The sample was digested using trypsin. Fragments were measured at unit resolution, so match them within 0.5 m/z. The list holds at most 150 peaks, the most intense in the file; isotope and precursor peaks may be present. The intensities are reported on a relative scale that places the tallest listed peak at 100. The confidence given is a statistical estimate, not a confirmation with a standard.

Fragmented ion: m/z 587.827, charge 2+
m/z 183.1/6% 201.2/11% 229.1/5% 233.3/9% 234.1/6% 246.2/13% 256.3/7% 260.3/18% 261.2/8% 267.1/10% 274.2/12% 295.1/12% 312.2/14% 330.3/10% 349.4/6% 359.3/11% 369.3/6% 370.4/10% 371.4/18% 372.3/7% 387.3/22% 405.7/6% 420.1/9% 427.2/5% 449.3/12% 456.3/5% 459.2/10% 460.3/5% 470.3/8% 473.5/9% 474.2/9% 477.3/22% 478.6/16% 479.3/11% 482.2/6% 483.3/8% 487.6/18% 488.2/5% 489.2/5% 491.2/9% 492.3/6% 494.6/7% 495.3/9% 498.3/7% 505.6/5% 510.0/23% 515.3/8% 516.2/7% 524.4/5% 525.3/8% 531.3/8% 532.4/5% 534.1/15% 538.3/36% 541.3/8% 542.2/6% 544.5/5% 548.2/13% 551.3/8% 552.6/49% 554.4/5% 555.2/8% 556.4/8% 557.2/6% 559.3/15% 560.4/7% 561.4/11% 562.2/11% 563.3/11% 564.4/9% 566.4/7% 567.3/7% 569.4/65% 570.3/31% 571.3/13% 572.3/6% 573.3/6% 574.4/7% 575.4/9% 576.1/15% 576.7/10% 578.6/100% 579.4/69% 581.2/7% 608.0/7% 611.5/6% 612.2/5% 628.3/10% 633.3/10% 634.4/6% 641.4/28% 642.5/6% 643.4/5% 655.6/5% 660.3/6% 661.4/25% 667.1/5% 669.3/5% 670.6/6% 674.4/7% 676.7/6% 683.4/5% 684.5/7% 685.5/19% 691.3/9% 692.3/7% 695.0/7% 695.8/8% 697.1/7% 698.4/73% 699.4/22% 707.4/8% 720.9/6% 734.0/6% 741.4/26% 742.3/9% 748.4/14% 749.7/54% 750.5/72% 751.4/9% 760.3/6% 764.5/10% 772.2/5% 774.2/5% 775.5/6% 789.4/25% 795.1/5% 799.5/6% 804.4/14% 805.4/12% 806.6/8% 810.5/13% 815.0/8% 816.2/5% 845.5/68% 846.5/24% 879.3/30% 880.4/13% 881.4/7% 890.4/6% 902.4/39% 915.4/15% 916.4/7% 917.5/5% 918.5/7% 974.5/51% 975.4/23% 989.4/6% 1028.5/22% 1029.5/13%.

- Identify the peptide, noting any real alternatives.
  VTEFGGPQVLK, confident, 99%

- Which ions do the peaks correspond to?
  - 578.6: parent-H2O²⁺
- 698.4: y(7)
- 845.5: y(8)
- 974.5: y(9)
- 538.3: y(10)²⁺
- 641.4: y(6)
- 846.5: y(8) isotope
- 975.4: y(9) isotope
- 1028.5: b(10)
- 477.3: b(4)
- 699.4: y(7) isotope
- 260.3: y(2)
- 915.4: b(9)
- 312.2: b(3)-H2O
- 1029.5: b(10) isotope
- 359.3: y(3)
- 201.2: b(2)
- 459.2: b(4)-H2O
- 330.3: b(3)
- 470.3: y(4)-NH3
- 567.3: y(5)-NH3
- 916.4: b(9) isotope
- 183.1: b(2)-H2O
- 642.5: y(6) isotope

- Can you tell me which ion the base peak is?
  You are looking at parent-H2O²⁺ at m/z 578.6, which corresponds to the whole peptide after loss of water.